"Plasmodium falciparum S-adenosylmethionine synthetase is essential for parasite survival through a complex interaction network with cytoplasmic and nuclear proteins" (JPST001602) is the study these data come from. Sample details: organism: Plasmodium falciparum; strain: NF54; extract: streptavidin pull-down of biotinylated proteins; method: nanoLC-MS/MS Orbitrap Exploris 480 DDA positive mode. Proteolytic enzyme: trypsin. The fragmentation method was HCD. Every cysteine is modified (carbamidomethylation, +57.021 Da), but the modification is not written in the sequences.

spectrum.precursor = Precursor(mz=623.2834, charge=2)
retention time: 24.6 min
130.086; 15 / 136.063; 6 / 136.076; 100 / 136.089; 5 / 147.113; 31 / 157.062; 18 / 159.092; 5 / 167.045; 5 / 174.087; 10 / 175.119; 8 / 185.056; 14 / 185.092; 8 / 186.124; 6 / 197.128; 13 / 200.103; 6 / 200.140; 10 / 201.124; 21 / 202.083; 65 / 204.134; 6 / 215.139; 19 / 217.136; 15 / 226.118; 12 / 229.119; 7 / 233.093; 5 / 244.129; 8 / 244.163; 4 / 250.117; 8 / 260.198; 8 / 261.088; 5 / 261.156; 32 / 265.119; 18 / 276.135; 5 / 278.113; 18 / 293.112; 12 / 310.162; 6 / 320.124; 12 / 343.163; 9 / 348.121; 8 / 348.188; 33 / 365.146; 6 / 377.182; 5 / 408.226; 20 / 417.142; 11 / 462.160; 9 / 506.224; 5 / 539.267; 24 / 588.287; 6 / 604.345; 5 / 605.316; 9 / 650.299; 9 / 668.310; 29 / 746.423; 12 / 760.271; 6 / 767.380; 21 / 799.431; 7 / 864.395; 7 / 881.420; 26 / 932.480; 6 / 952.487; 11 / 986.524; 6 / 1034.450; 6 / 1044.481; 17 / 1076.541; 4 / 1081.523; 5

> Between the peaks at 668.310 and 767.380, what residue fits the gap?
Here the gap is 99.070, a match for valine (V) with its residue mass of 99.068.

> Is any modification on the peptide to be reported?
None.

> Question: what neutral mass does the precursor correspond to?
1244.552 Da, obtained as 2 × (m/z − 1.00728).

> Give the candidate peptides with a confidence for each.
1) SNYNVEMFNK	firm, 99%

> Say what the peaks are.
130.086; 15 [y1-17] / 136.063; 6 [none] / 136.076; 100 [Y immonium] / 136.089; 5 [none] / 147.113; 31 [y1] / 157.062; 18 [none] / 159.092; 5 [none] / 167.045; 5 [none] / 174.087; 10 [a2] / 175.119; 8 [none] / 185.056; 14 [b2-17] / 185.092; 8 [none] / 186.124; 6 [none] / 197.128; 13 [none] / 200.103; 6 [none] / 200.140; 10 [none] / 201.124; 21 [int(VE-28)] / 202.083; 65 [b2] / 204.134; 6 [none] / 215.139; 19 [none] / 217.136; 15 [none] / 226.118; 12 [none] / 229.119; 7 [int(VE)] / 233.093; 5 [none] / 244.129; 8 [y2-17] / 244.163; 4 [none] / 250.117; 8 [int(NY-28)] / 260.198; 8 [none] / 261.088; 5 [none] / 261.156; 32 [y2] / 265.119; 18 [none] / 276.135; 5 [none] / 278.113; 18 [int(NY)] / 293.112; 12 [none] / 310.162; 6 [none] / 320.124; 12 [none] / 343.163; 9 [int(NVE)] / 348.121; 8 [b3-17] / 348.188; 33 [none] / 365.146; 6 [b3] / 377.182; 5 [int(YNV)] / 408.226; 20 [y3] / 417.142; 11 [none] / 462.160; 9 [b4-17] / 506.224; 5 [int(YNVE)] / 539.267; 24 [y4] / 588.287; 6 [none] / 604.345; 5 [none] / 605.316; 9 [none] / 650.299; 9 [y5-18] / 668.310; 29 [y5] / 746.423; 12 [none] / 760.271; 6 [none] / 767.380; 21 [y6] / 799.431; 7 [none] / 864.395; 7 [y7-17] / 881.420; 26 [y7] / 932.480; 6 [none] / 952.487; 11 [none] / 986.524; 6 [none] / 1034.450; 6 [none] / 1044.481; 17 [y8] / 1076.541; 4 [none] / 1081.523; 5 [none]

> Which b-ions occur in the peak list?
b2 and b3.

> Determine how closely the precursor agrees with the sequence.
Error +2.1 ppm vs. calculated m/z 623.2821.